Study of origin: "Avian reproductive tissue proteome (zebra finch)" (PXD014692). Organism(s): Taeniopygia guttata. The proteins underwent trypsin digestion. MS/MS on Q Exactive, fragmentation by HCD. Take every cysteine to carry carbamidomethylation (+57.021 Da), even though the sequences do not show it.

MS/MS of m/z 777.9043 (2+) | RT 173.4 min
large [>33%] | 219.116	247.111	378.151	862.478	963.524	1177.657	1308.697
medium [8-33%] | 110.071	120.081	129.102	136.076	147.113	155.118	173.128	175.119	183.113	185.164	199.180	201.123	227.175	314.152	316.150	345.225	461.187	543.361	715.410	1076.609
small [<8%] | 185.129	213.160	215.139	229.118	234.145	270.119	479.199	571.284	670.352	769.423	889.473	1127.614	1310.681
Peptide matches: {"M(ox)VMTLTFGDVVAVR": 0.99}
Calculated mass: 1553.7946 Da
Error: -0.3 ppm
Share of listed intensity explained: 70%
Protein match: Fatty acid binding protein 7 (FABP7, H0ZNK7)
Protein's organism: Taeniopygia guttata
Observed mass: 1553.794 Da
Stretches of unproven order: M1-V2, G8-D9, A12-V13
Peak identities: 219.116 (a2) | 963.524 (y9) | 247.111 (b2) | 1177.657 (y11) | 378.151 (b3) | 1308.697 (y12) | 862.478 (y8) | 1076.609 (y10) | 715.410 (y7) | 543.361 (y5) | 175.119 (y1) | 461.187 (b4-H2O) | 120.081 (immonium F) | 314.152 (b3-CH4SO) | 183.113 (b2-CH4SO) | 345.225 (y3) | 479.199 (b4) | 215.139 (int. TL)